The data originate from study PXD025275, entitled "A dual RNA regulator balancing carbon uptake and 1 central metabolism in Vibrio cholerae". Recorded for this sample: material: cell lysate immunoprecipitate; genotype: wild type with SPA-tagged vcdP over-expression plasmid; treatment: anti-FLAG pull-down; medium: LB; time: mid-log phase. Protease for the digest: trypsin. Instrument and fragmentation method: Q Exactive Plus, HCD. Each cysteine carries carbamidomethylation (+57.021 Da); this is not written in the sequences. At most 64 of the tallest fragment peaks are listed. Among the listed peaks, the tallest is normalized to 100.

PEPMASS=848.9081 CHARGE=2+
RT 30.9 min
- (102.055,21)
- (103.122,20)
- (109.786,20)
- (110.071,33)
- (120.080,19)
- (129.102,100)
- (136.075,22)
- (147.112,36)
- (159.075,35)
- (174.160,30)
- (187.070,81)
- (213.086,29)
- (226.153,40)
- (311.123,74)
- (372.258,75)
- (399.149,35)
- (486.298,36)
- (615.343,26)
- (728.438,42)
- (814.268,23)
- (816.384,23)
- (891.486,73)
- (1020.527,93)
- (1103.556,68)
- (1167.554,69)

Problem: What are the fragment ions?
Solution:
y(1) +K	147.112
y(3) +PK	372.258
y(4) +N	486.298
y(5) +E	615.343
y(7) +YL	891.486
y(8) +E	1020.527
y(9) +M[Oxidation]	1167.554
b(2) +GE	187.070
y(1)-H2O	129.102
b(4)-H2O	399.149
a(2)	159.075
internal PK	226.153
E immonium	102.055
Y immonium	136.075

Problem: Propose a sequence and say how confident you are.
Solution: GEETLM[Oxidation]EYLENPKK (firm)

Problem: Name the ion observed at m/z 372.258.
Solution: The m/z 372.258 peak is y(3), meaning the last 3 residues (PKK), charge 1+.

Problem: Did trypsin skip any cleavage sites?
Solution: 1 altogether: after K13.